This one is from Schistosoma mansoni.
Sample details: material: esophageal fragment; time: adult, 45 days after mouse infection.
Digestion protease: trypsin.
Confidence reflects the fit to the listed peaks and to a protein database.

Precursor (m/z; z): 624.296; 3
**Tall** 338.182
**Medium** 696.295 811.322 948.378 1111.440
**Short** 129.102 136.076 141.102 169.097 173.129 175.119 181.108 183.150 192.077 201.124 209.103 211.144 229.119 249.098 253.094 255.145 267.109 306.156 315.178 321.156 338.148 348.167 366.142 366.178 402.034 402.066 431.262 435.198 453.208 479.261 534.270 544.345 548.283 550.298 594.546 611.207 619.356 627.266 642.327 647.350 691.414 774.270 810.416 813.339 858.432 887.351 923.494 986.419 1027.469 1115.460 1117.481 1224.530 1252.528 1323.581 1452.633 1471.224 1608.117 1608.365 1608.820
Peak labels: imm(Y) (136.076); internal PA-CO (141.102); internal PA (169.097); y(1) (175.119); internal AH-CO (181.108); a(2) (183.150); internal EV-CO (201.124); internal AH (209.103); b(2) (211.144); internal EV (229.119); internal HE-H2O (249.098); internal HD (253.094); internal HE (267.109); internal PAH (306.156); b(6)-H2O²⁺ (315.178); y(2)-NH3 (321.156); internal AHE (338.148); y(2) (338.182); internal HEV-H2O (348.167); internal HEV (366.178); y(3)-H2O (435.198); y(3) (453.208); internal HEVL (479.261); internal PAHEV (534.270); b(5) (548.283); a(6) (619.356); b(6) (647.350); y(5) (696.295); y(6) (811.322); b(8) (923.494); y(7) (948.378); y(8) (1111.440); y(9) (1224.530); y(10) (1323.581); y(11) (1452.633)
Proposed peptide: IPAHEVLYHDNEDYR [firm]
PTMs: none
Calculated mass: 1869.8646 Da
Precursor neutral mass: 1869.866 Da